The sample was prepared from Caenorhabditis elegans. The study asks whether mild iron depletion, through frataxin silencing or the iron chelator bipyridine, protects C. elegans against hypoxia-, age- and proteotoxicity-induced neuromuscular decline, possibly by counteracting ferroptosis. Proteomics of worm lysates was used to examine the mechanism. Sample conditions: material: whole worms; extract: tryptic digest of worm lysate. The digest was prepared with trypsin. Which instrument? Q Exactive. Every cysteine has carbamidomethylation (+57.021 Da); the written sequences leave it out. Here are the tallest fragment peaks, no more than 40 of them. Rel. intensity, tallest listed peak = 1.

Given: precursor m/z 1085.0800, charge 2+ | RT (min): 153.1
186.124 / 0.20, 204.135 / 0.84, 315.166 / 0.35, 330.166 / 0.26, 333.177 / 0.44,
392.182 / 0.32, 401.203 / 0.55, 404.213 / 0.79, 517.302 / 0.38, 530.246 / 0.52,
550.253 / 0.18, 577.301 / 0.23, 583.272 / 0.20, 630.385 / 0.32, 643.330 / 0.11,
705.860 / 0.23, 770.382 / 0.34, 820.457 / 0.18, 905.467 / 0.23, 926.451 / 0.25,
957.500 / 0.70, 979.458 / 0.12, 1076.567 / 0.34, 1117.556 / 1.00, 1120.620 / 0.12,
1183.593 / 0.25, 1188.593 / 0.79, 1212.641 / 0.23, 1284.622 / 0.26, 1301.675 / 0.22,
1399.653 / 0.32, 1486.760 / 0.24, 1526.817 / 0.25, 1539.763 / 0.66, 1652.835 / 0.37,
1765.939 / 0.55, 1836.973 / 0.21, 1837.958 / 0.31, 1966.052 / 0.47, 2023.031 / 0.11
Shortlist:
#1 (ac)-SSLAEIASRPENLELLAEGK (confidence 99%)
Molecular formula: C93H157N25O34 | Calculated mass: 2168.1325 Da | Precursor mass error: +6.0 ppm | Cleavages seen: 13 of 19 | Source protein: Probable multifunctional protein ADE2 (paic-1, Q10457) | Species: Caenorhabditis elegans
Marked peaks: 204.135 -> y2, 404.213 -> y4, 957.500 -> b9, 1539.763 -> b14, 401.203 -> b4, 1765.939 -> b16, 530.246 -> b5, 333.177 -> y3, 517.302 -> y5, 1652.835 -> b15, 315.166 -> y3-H2O, 770.382 -> b14^2, 1076.567 -> precursor-NH3^2, 630.385 -> y6, 330.166 -> b3, 1183.593 -> b11, 1526.817 -> y14, 705.860 -> b13^2, 1212.641 -> y11, 1836.973 -> b17, 583.272 -> internal-PENLE, 186.124 -> y2-H2O, 820.457 -> y15^2, 2023.031 -> b19, 643.330 -> b6
Probably mixed in: DLYASMGQIAPDSQIDAMIK/2 at m/z 1084.03, with 392.182 -> b3, 550.253 -> b5, 577.301 -> y5, 979.458 -> b9, 1117.556 -> y10, 1188.593 -> y11, 1301.675 -> y12, 1486.760 -> y14